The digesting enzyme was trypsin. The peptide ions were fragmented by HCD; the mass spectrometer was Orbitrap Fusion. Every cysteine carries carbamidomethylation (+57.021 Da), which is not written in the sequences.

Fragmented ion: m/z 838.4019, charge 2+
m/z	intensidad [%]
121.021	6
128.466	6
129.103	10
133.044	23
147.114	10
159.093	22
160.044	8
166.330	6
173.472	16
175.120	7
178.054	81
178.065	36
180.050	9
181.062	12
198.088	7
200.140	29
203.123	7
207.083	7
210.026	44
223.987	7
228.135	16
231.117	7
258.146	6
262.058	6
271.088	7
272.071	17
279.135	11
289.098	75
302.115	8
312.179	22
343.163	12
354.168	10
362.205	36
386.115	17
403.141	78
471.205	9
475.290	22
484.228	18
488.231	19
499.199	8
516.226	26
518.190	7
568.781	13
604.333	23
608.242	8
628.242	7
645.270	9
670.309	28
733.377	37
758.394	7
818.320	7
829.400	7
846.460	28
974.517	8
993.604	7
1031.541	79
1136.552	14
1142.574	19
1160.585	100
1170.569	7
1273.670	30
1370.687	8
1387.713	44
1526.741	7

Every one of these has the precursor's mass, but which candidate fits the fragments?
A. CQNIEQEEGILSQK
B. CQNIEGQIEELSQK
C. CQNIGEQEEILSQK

Choose B, CQNIEGQIEELSQK.

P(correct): 0.99
Fragment assignments: 147.11 [y1], 362.21 [y3], 475.29 [y4], 604.33 [y5], 733.38 [y6], 846.46 [y7], 974.52 [y8], 1031.54 [y9], 1160.59 [y10], 1273.67 [y11], 1387.71 [y12], 758.39 [y13++], 289.10 [b2], 403.14 [b3], 516.23 [b4], 645.27 [b5], 129.10 [y1-H2O], 258.15 [y2-NH3], 1142.57 [y10-H2O], 1370.69 [y12-NH3], 271.09 [b2-H2O], 272.07 [b2-NH3], 386.12 [b3-NH3], 499.20 [b4-NH3], 628.24 [b5-NH3], 133.04 [a1], 488.23 [a4], 829.40 [parent-H2O++], 200.14 [internal NI-CO], 228.14 [internal NI]